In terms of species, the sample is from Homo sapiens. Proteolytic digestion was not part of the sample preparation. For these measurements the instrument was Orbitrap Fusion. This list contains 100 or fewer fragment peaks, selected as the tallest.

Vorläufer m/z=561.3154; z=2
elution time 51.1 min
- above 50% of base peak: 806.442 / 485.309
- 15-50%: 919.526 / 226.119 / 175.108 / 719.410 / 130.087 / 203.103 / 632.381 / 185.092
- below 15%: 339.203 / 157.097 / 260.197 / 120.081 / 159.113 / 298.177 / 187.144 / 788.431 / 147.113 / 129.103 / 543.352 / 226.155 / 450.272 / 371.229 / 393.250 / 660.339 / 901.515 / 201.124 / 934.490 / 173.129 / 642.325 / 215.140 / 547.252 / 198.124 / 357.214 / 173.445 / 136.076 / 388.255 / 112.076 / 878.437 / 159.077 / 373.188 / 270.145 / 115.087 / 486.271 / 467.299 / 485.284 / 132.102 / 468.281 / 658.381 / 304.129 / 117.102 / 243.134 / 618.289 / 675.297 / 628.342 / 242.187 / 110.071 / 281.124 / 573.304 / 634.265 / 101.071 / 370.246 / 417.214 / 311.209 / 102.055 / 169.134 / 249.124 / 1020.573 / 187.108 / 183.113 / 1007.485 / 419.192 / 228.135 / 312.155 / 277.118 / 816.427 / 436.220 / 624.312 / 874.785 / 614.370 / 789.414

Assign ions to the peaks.
y1 +K at 147.113, y2 +L at 260.197, y3 +Q at 388.255, y4 +P at 485.309, y5 +F at 632.381, y6 +S at 719.410, y7 +S at 806.442, y8 +I at 919.526, y9 +T at 1020.573, b2 +TT at 203.103, y1-18 at 129.103, y1-17 at 130.087, y2-18 at 242.187, y3-18 at 370.246, y3-17 at 371.229, y4-18 at 467.299, y4-17 at 468.281, y7-18 at 788.431, y7-17 at 789.414, y8-18 at 901.515, b2-18 at 185.092, b3-18 at 298.177, a2 at 175.108, int IS-28 at 173.129, int IS-18 at 183.113, int TI-28 at 187.144, int PQ-28 at 198.124, int IS at 201.124, int TI at 215.140, int PQ at 226.119, int PQL at 339.203, int FPQ at 373.188, int SSFP at 419.192, int FPQL at 486.271, Imm-Q at 101.071, Imm-F at 120.081

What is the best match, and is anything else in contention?
TTISSFPQLK
Assignment confidence: almost certain, 99%
Competing matches: none found

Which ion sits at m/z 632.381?
At m/z 632.381: y5, corresponding to the last 5 residues (FPQLK), charge 1+.